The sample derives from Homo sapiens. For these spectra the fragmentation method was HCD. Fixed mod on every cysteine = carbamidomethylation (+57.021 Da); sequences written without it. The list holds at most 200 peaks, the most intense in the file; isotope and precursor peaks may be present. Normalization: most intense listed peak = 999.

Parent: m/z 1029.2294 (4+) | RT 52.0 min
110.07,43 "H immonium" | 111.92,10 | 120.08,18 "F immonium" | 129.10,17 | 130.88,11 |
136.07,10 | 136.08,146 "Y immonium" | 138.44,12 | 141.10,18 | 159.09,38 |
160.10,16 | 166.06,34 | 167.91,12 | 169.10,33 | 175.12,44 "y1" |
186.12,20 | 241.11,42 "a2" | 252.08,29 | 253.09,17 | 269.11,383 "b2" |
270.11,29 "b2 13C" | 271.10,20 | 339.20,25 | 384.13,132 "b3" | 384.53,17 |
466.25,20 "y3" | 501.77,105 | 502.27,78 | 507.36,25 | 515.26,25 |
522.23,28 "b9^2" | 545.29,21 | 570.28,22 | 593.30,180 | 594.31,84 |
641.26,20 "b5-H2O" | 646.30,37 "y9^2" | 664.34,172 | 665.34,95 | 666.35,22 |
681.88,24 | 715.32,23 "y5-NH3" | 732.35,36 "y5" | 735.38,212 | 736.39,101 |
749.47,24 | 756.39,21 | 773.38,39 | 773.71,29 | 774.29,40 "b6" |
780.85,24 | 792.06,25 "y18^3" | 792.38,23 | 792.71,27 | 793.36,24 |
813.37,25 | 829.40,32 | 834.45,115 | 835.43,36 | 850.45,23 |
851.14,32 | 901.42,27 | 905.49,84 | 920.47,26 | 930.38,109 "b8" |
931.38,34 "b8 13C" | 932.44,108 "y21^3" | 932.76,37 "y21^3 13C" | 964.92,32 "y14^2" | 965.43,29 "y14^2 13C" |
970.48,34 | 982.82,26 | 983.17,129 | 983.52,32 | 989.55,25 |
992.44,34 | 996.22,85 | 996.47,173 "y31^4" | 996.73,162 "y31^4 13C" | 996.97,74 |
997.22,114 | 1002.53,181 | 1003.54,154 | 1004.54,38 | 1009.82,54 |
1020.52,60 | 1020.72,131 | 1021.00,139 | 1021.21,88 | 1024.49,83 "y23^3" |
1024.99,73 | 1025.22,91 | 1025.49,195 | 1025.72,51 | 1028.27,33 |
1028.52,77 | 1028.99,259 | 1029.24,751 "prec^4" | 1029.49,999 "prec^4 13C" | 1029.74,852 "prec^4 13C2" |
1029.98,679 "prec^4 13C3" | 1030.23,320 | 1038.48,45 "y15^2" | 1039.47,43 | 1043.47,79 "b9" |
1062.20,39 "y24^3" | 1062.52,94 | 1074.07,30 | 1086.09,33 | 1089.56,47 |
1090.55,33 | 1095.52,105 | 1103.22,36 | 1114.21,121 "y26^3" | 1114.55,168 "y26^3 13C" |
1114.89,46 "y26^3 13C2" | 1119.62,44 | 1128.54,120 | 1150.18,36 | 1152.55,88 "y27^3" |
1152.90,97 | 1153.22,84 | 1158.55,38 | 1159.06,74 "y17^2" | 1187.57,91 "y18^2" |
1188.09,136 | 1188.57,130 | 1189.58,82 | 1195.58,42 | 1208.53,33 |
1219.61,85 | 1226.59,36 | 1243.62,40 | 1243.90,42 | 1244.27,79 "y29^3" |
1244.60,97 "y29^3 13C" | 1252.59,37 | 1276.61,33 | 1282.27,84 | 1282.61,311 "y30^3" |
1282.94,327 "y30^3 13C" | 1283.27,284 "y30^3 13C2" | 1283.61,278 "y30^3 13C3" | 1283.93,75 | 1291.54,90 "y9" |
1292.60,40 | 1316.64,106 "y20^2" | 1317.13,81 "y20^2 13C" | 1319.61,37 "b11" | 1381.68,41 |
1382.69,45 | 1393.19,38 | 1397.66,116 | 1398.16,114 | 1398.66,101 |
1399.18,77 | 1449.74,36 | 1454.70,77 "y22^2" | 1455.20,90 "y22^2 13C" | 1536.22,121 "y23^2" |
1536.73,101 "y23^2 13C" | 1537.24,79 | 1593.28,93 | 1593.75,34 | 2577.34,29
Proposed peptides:
* MHDFQDGVLYLYEQ(deam)GKLFQQIMHYHMQHEQYR (confidence 0.65)
* MHDFQDGVLYLYEQGKLFQQIMHYHMQ(deam)HEQYR (confidence 0.15)
* MHDFQDGVLYLYEQGKLFQQIMHYHMQHEQYR picked at isotope +1 (confidence 0.15)
Protein: Vacuolar protein sorting-associated protein 11 homolog (VPS11, Q9H270)
Organism: Homo sapiens